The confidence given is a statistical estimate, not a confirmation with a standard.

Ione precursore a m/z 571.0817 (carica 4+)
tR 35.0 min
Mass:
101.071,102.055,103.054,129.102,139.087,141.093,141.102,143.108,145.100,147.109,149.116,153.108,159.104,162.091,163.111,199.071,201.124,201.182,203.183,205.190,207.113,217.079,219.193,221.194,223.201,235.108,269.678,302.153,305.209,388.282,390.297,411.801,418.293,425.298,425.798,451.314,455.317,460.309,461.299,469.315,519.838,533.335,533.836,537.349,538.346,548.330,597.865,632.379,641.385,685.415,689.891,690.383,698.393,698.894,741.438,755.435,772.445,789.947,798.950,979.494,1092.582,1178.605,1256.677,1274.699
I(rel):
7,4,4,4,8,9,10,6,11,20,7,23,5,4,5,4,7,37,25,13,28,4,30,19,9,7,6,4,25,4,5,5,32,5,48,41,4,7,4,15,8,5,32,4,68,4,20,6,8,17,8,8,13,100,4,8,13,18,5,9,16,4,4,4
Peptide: [iTRAQ8plex]-IK[iTRAQ8plex]SEQSDLSFSK[iTRAQ8plex]
Posterior probability: 0.99
Other contenders: none
Modifications: an iTRAQ 8-plex tag on the N-terminus, an iTRAQ 8-plex tag on K2 and an iTRAQ 8-plex tag on K12
Chemical formula: C80[13C]21H169N24[15N]3O31
Theoretical neutral mass: 2280.3093 Da
Mass error: -5.1 ppm
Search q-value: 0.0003
Precursor neutral mass: 2280.298 Da
Residues the ladder does not order: none
Marked peaks: 451.314 -> y1 | 538.346 -> y2 | 269.678 -> y2^2 | 685.415 -> y3 | 772.445 -> y4 | 418.293 -> b1 | 425.798 -> b2^2 | 469.315 -> b3^2 | 533.836 -> b4^2 | 597.865 -> b5^2 | 641.385 -> b6^2 | 698.894 -> b7^2 | 755.435 -> b8^2 | 798.950 -> b9^2 | 460.309 -> b3-H2O^2 | 632.379 -> b6-H2O^2 | 689.891 -> b7-H2O^2 | 690.383 -> b7-NH3^2 | 789.947 -> b9-H2O^2 | 390.297 -> a1 | 199.071 -> int SE-H2O | 201.124 -> int LS | 207.113 -> int SF-CO | 217.079 -> int SE | 235.108 -> int SF | 101.071 -> imm. Q | 102.055 -> imm. E | 305.209 -> whole tag

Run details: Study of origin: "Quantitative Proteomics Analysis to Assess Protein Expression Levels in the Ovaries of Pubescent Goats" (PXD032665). Species: Capra hircus. Recorded for this sample: strain: Anhui white goat; material: ovary; itraq mix: prepubertal and pubertal ovaries. The protease used was trypsin. These spectra were measured on Q Exactive HF.